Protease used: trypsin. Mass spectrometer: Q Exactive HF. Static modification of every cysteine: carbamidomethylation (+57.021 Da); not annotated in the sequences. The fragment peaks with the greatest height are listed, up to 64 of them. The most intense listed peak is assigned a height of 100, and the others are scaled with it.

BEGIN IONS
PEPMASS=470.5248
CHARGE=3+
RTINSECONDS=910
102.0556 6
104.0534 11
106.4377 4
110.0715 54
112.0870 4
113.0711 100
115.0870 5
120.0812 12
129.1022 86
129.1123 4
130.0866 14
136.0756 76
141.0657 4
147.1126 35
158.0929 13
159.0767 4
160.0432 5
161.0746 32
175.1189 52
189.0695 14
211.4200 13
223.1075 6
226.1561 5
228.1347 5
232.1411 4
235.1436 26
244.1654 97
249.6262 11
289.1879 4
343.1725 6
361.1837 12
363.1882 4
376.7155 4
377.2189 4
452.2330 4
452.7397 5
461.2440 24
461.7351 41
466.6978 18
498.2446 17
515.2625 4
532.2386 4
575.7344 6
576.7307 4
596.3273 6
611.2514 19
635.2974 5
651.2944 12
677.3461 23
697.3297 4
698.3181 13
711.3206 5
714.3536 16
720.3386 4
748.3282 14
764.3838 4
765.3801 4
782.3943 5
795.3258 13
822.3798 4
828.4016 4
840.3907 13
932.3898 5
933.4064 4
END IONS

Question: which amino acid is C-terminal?
The residue is lysine (K).

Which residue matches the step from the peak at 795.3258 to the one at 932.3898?
With a residue mass of 137.0589, histidine (H) matches the gap of 137.0640.

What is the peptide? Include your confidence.
GMASMHCSANTDK
Est. probability: 99%

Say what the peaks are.
147.11	y1
363.19	y3
635.30	y6
795.33	y7
932.39	y8
466.70	y8(2+)
575.73	y10(2+)
611.25	y11(2+)
189.07	b2
129.10	y1-H2O
130.09	y1-NH3
161.07	a2
104.05	M immonium
110.07	H immonium